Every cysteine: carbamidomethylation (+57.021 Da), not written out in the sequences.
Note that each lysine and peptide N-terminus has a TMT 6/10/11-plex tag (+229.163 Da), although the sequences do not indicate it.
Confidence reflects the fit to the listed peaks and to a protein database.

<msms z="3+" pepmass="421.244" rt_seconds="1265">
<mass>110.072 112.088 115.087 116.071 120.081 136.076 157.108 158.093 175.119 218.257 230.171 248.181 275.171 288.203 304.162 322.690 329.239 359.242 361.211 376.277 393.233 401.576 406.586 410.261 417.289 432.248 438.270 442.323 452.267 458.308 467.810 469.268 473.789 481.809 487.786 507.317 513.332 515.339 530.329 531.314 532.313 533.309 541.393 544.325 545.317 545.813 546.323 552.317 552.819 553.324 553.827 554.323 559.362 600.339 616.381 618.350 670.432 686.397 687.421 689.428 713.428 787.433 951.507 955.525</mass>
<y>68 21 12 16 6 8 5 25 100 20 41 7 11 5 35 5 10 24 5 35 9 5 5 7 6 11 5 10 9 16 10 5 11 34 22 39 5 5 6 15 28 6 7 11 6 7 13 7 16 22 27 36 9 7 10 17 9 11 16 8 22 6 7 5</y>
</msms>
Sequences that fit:
1) MAVSHMK, probability 99%
Mods: only the fixed ones | Elemental formula: C49[13C]8H98N12[15N]2O13S2 | Explained intensity: 24% | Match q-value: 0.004 | Residues the ladder does not order: none
Ion assignments: [(110.072, "Imm-H"), (230.171, "whole tag"), (322.690, "y3²⁺"), (361.211, "b1"), (376.277, "y1"), (432.248, "b2"), (507.317, "y2"), (531.314, "b3"), (600.339, "b4-H2O"), (618.350, "b4")]
Likely also present: YRPGTVALR (3+, m/z 421.26): y1 175.119, y2 288.203, y3 359.242, y4 458.308, y6 616.381, y7 713.428

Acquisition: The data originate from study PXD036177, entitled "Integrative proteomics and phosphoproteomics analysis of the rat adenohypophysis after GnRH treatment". The sample derives from Rattus norvegicus. Sample conditions: material: adenohypophysis; multiplexed conditions: negative control and GnRH (gonadorelin) treated. Enzyme used for proteolysis: trypsin. Instrument: Q Exactive HF, HCD.